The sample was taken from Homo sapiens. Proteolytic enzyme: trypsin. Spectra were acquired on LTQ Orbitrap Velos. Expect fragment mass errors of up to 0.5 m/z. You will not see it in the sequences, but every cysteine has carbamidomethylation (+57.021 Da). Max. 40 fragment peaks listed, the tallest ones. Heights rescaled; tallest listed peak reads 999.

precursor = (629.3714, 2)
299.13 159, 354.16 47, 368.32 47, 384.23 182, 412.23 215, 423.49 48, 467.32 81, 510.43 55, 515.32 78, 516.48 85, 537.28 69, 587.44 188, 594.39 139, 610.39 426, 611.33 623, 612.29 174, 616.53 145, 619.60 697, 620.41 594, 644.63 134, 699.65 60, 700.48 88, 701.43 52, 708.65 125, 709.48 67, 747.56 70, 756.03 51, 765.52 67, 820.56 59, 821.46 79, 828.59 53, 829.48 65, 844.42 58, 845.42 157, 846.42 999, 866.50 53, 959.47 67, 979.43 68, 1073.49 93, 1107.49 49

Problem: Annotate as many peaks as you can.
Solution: 846.42 [y7], 959.47 [y8], 1073.49 [y9], 537.28 [y9²⁺], 299.13 [b3], 412.23 [b4], 866.50 [b8], 979.43 [b9], 1107.49 [b10], 829.48 [y7-NH3], 384.23 [a4]

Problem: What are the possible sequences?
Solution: LANLPEEVIQK[+4.0251]
Posterior probability: 0.99

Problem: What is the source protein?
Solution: DNA mismatch repair protein Msh6 (MSH6, P52701), residues 1305 to 1315.